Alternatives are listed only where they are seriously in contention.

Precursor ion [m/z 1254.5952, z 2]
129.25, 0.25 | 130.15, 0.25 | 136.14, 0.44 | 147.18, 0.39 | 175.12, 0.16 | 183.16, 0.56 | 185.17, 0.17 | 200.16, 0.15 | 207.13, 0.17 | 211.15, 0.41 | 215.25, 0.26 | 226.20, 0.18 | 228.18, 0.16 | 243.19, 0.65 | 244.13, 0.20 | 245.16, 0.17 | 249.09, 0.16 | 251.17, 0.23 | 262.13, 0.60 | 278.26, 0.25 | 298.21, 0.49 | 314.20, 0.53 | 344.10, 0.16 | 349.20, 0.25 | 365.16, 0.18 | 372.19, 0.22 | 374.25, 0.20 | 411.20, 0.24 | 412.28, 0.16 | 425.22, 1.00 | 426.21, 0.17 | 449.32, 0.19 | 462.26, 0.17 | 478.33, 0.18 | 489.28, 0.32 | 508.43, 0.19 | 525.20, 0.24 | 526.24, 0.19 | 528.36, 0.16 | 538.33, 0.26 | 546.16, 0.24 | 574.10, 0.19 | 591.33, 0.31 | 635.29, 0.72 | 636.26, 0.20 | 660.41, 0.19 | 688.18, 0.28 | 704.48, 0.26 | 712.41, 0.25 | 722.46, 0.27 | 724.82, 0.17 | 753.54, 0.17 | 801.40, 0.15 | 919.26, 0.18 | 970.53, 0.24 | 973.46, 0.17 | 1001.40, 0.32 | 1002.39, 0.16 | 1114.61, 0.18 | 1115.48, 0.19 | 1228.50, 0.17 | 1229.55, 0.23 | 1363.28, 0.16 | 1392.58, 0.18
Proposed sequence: IEAYNIC[+57.0215]HLNYFTFSPIYDK (confidence 99%)
Elemental formula: C118H166N26O33S
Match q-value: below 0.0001
Taxon: Homo sapiens
Precursor neutral mass: 2507.176 Da
Identified fragments: 130.15 y1-17, 136.14 immonium Y, 147.18 y1, 215.25 a2, 243.19 b2, 262.13 y2, 314.20 b3, 425.22 y3, 426.21 y3 M+1, 449.32 a4, 538.33 y4, 591.33 b5, 635.29 y5, 636.26 y5 M+1, 704.48 b6, 722.46 y6, 970.53 y8, 973.46 a8, 1001.40 b8, 1002.39 b8 M+1, 1114.61 b9, 1228.50 b10

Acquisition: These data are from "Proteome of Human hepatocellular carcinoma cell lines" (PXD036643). Species sampled: Homo sapiens. Sample details: run type: fraction series; strain: HCCLM3; material: cultured cells; health: hepatocellular carcinoma; medium: DMEM with 10% fetal bovine serum; extract: whole-cell lysate tryptic peptides, high-pH reversed-phase fractionated; fraction: 1. The peptides come from proteins digested with trypsin. Note that the data were acquired on Q Exactive HF with HCD fragmentation. The fragment scans are low resolution (about ±0.5 m/z).